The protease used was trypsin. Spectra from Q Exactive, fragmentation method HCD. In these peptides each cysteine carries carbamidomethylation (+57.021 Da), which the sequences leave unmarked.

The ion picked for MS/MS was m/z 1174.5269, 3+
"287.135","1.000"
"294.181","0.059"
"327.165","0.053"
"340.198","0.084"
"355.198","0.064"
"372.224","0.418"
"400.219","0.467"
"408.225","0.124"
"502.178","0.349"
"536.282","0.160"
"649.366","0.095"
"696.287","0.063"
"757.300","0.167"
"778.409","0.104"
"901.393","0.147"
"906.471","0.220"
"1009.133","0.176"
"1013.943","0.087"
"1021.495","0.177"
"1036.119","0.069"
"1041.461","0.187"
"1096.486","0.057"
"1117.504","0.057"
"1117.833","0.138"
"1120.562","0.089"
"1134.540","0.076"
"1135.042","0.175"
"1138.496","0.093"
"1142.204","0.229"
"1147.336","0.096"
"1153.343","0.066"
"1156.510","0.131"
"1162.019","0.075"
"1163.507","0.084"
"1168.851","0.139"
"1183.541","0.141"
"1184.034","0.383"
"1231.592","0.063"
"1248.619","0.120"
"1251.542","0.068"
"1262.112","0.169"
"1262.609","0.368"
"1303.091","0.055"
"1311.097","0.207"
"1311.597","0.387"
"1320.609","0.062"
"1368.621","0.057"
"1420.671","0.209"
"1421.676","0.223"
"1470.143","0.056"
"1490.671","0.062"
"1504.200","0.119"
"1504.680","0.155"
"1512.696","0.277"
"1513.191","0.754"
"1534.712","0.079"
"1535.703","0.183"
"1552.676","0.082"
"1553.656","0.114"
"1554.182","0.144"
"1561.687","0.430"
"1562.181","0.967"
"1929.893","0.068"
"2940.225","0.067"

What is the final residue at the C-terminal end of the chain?
Lysine (K).

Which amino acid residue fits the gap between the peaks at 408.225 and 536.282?
Peak-to-peak difference 128.057; matches glutamine (Q), residue mass 128.059.

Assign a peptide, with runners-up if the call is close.
TANLPSSDDPSAPNKPES[Phospho]VNGDQVDQEIQNFK, probability 99%

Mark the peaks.
287.135 b(3), 294.181 y(2), 340.198 internal PNK, 355.198 internal KPE, 372.224 a(4), 400.219 b(4), 408.225 y(3), 502.178 internal PSSDD, 536.282 y(4), 649.366 y(5), 778.409 y(6), 901.393 b(9), 906.471 y(7), 1013.943 y(17)^2, 1021.495 y(8), 1120.562 y(9), 1134.540 y(20)-H3PO4^2, 1135.042 y(20)-H3PO4^2 isotope, 1138.496 b(12)-H2O, 1156.510 b(12), 1168.851 precursor-NH3^3, 1183.541 y(20)^2, 1184.034 y(20)^2 isotope, 1231.592 y(10)-NH3, 1248.619 y(10), 1262.112 y(23)-H3PO4^2, 1262.609 y(23)-H3PO4^2 isotope, 1311.097 y(23)^2, 1311.597 y(23)^2 isotope, 1368.621 y(24)^2, 1420.671 y(12), 1421.676 y(12) isotope, 1512.696 y(28)-H3PO4^2, 1513.191 y(28)-H3PO4^2 isotope, 1534.712 y(13), 1552.676 y(28)-H2O^2, 1561.687 y(28)^2, 1562.181 y(28)^2 isotope